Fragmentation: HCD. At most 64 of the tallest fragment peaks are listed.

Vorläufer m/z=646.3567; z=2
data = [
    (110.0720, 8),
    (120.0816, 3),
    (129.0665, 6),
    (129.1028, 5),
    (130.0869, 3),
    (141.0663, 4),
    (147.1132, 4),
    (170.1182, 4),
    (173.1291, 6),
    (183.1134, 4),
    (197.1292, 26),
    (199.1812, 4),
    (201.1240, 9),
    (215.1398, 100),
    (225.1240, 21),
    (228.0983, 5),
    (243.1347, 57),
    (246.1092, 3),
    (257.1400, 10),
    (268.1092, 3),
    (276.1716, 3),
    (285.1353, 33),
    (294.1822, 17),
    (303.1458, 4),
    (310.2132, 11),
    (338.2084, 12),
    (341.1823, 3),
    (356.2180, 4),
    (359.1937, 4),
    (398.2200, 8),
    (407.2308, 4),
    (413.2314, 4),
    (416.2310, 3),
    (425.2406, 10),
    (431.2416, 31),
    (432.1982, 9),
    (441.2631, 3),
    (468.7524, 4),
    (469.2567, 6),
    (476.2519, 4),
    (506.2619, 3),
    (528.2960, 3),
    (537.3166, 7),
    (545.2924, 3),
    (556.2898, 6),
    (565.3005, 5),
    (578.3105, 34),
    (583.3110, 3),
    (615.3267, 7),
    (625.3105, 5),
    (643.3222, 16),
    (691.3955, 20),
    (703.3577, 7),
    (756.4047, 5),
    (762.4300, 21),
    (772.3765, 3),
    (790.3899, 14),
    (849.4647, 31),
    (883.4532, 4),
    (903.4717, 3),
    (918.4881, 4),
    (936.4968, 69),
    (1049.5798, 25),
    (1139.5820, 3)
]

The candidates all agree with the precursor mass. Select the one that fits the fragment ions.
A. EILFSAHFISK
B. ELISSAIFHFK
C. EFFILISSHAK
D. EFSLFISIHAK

B, peptide ELISSAIFHFK. Matches among the b and y ions: 6 for A, 13 for B, 1 for C and 1 for D.

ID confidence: 0.99
Identified fragments:
110.0720	imm(H)
120.0816	imm(F)
129.1028	y(1)-H2O+
130.0869	y(1)-NH3+
147.1132	y(1)+
173.1291	int(IS-CO)
183.1134	int(IS-H2O)
201.1240	int(IS)
215.1398	a(2)+
225.1240	b(2)-H2O+
228.0983	int(SSA-H2O)
243.1347	b(2)+
246.1092	int(SSA)
257.1400	int(FH-CO)
276.1716	y(2)-H2O+
285.1353	int(FH)
294.1822	y(2)+
338.2084	b(3)-H2O+
356.2180	b(3)+
359.1937	int(ISSA)
398.2200	int(IFH)
413.2314	y(3)-H2O+
416.2310	y(7)-H2O++
425.2406	y(7)++
431.2416	y(3)+
468.7524	y(8)++
469.2567	int(AIFH)
545.2924	int(IFHF)
578.3105	y(4)+
583.3110	b(6)-H2O+
691.3955	y(5)+
762.4300	y(6)+
849.4647	y(7)+
918.4881	y(8)-H2O+
936.4968	y(8)+
1049.5798	y(9)+